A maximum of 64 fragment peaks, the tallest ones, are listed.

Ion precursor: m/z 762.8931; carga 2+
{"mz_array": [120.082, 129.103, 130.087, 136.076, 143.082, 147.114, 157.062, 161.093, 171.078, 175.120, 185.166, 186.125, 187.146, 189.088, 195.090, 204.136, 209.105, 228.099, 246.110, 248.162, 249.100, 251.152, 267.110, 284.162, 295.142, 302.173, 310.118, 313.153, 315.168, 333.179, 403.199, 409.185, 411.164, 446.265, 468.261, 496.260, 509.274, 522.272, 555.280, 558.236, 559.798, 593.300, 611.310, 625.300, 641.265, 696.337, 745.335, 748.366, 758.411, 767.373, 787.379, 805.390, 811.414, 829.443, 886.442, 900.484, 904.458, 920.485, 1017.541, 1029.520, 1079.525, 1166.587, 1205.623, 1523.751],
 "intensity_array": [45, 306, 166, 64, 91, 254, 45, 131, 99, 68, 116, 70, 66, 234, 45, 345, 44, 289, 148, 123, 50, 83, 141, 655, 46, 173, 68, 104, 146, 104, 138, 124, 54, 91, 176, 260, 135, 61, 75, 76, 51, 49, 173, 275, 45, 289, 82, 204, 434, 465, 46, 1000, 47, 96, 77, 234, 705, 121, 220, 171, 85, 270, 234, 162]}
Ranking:
1. SSALHEAAPSQLEGK [high]
Modified residues: none
Monoisotopic mass: 1523.7580 Da
Error: +9.0 ppm
Intensity explained: 46%
Cleavages seen: 10 of 14
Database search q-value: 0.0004
Protein: Uncharacterized protein C1orf198 (C1orf198, Q9H425)
Position in protein: 272-286
Protein's organism: Homo sapiens
Observed mass: 1523.772 Da
Labelled peaks: b(8) = 767.373; y(7) = 758.411; y(2) = 204.136; y(1)-H2O = 129.103; b(7) = 696.337; b(3)-H2O = 228.099; b(6) = 625.300; y(11) = 1166.587; b(5) = 496.260; y(1) = 147.114; y(9) = 900.484; a(5) = 468.261; y(10) = 1029.520; y(1)-NH3 = 130.087; b(3) = 246.110; y(3)-H2O = 315.168; int. HEAA = 409.185; int. PSQ = 313.153; y(3) = 333.179; y(8) = 829.443; y(4) = 446.265; b(11) = 1079.525; int. PSQLE = 555.280; y(2)-H2O = 186.125; int. PSQ-H2O = 295.142; b(2)-H2O = 157.062

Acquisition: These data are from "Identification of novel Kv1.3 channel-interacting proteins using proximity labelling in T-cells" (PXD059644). The sample comes from Homo sapiens. The sample: strain: Jurkat clone E6-1; material: cells; medium: RPMI-1640 with 10% FBS. The peptides come from proteins digested with trypsin. Data acquired on Q Exactive. Note that fragments of known charge are reported as if singly charged.